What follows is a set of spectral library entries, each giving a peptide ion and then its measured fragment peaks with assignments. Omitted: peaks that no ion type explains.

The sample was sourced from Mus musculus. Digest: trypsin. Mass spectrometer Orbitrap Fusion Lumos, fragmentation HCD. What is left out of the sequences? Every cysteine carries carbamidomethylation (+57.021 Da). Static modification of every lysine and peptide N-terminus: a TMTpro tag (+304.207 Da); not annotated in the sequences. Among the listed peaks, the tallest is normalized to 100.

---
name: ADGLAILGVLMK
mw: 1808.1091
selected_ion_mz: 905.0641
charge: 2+
mzs: [104.052,305.215,348.256,376.251,451.320,491.279,548.298,582.361,633.389,661.384,695.446,704.427,732.421,794.513,817.510,845.505,851.533,958.590,964.618,1015.612,1077.704,1086.679,1114.677,1148.741,1227.765,1318.850,1358.804]
intensities: [8.84,27.60,11.39,22.88,83.93,44.04,16.25,38.77,20.41,39.59,36.13,7.14,100.00,8.32,8.04,62.85,41.01,30.02,36.36,30.40,12.07,7.26,24.39,10.33,15.45,9.60,6.75]
annotation: ["immonium M","intact tag","a1","b1","y1","b2","b3","y2","a4","b4","y3","a5","b5","y4","a6","b6","y5","b7","y6","b8","y7","a9","b9","y8","b10","y10","b11"]
Probability: 0.99

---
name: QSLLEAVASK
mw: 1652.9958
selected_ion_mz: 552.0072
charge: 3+
mzs: [102.055,143.118,171.113,201.087,243.134,269.680,305.215,433.275,451.320,502.294,520.305,538.353,591.382,605.394,609.390,615.380,633.390,708.460,746.475,779.494,875.519,946.554]
intensities: [11.86,7.15,4.84,3.80,20.09,3.00,9.77,8.69,40.69,8.62,22.88,64.71,5.54,5.02,61.27,7.12,100.00,14.81,37.07,6.32,29.08,35.79]
annotation: ["immonium E","internal AV-CO","internal AV","internal EA","internal LE","y2^2","intact tag","b1","y1","b2-H2O","b2","y2","y3-H2O","a3","y3","b3-H2O","b3","y4","b4","y5","b5","b6"]
Probability: 0.99